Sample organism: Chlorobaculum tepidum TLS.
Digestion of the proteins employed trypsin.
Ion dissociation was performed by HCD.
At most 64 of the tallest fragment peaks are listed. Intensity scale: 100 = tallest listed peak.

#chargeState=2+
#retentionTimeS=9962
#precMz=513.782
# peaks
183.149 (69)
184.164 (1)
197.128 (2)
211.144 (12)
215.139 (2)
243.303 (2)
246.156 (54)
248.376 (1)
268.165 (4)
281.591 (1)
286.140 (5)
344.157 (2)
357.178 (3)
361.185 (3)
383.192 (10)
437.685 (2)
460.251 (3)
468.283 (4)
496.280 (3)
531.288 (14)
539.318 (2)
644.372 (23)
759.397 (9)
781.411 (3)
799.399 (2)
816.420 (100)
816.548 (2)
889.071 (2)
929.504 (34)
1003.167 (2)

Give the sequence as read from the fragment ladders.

The precursor at m/z 513.782, charge 2+, has a neutral mass of 1025.549 Da.

y ladder (C-terminus first), start = water + proton (19.018):
y2 246.156: +227.138 = possibly A + R, or L/I + N, or Q + V
y3 361.185: +115.029 = D
y4 460.251: +99.066 = V
y5 531.288: +71.037 = A
y6 644.372: +113.084 = L/I
y7 759.397: +115.025 = D
y8 816.420: +57.023 = G
y9 929.504: +113.084 = L/I
From: last y ion; to: whole peptide (MH+); difference: 97.05 = P

Starting from a proton (1.007), the b series reads from the N-terminus:
b2 211.144: +210.137 = possibly L/I + P
b3 268.165: +57.021 = G
b4 383.192: +115.027 = D
b5 496.280: +113.088 = L/I
b(n) 781.411: +285.131 = possibly E + R, or V + W
From: last b ion; to: whole peptide (MH+ - H2O); difference: 227.14 = possibly A + R, or L/I + N, or Q + V

From these steps alone: PLGDLAVD[gap 227.138]. L stands for leucine or isoleucine, which have the same mass.

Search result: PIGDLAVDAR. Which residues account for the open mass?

AR accounts for the 227.138 gap (calc. 227.138).
The whole peptide comes to 1025.551 Da, against 1025.549 measured.

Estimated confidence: very high, 99%
Peaks accounted for: 816.42 = y8, 183.15 = a2, 246.16 = y2, 929.50 = y9, 644.37 = y6, 531.29 = y5, 211.14 = b2, 383.19 = b4, 759.40 = y7, 286.14 = int IGD, 268.17 = b3, 468.28 = a5, 357.18 = int GDLA, 361.19 = y3, 460.25 = y4, 781.41 = b8, 496.28 = b5, 344.16 = y3-NH3, 799.40 = y8-NH3